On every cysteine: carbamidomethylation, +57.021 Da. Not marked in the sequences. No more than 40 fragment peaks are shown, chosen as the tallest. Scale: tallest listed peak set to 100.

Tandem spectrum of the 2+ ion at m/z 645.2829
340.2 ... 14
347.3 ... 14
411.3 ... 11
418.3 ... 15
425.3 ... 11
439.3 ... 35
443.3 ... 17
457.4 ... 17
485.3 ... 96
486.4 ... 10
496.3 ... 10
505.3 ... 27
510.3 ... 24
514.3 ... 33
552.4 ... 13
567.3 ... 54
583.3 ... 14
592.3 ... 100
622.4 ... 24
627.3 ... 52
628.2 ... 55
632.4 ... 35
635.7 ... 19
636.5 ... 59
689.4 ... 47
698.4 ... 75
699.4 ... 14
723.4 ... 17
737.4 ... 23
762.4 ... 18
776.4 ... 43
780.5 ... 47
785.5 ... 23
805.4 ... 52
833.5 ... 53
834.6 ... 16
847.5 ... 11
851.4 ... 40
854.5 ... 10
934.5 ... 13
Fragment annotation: no assignments
Sequences that fit: not identified

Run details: Origin (species): Arabidopsis thaliana. Enzyme: trypsin. The mass spectrometer used for acquisition was LTQ Orbitrap Velos. The fragment scans are low resolution (about ±0.5 m/z).